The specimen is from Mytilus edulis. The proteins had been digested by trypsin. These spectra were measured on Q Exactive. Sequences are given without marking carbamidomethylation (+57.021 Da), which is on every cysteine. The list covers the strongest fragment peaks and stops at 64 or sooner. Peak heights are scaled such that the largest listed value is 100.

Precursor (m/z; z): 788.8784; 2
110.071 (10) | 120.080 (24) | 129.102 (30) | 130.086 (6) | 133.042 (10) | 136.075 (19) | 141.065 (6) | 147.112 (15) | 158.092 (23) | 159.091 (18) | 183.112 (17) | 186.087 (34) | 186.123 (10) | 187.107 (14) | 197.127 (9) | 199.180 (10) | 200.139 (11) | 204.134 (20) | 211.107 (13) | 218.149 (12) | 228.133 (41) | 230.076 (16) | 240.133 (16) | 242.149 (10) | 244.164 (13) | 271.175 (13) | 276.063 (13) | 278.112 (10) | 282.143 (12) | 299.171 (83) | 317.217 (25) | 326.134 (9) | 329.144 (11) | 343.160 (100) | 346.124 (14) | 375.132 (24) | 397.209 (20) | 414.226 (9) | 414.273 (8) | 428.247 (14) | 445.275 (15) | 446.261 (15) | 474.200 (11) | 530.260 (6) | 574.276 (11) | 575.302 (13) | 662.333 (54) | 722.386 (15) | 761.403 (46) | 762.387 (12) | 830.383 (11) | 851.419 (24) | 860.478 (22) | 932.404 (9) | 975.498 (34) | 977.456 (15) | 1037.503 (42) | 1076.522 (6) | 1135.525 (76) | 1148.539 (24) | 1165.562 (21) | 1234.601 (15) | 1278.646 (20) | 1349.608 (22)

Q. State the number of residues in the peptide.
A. The peptide has 14 residues.

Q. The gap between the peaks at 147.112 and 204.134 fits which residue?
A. Difference 57.022, in line with glycine (G) (residue mass 57.021).

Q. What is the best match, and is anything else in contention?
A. {"LNDVCDVVSEELGK": 0.99}

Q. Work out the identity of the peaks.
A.
y1-H2O	129.102
y1-NH3	130.086
Imm-C(cam)	133.042
y1	147.112
y2-H2O	186.123
y2-NH3	187.107
a2	200.139
y2	204.134
b2-NH3	211.107
b2	228.133
ND internal	230.076
CD internal	276.063
y3	317.217
b3-NH3	326.134
NDV internal	329.144
b3	343.160
SEE internal	346.124
DVC internal	375.132
y4-H2O	428.247
y4	446.261
VCDV internal	474.200
y5	575.302
y6	662.333
y7	761.403
y8	860.478
y9	975.498
y10	1135.525
y11	1234.601
y12	1349.608
Another precursor seems to contribute: NALLQWENYNLAK (2+, m/z 788.91): b2 186.087, y2 218.149, b3 299.171, y4 445.275, y7 851.419, y8 1037.503, y9 1165.562, y10 1278.646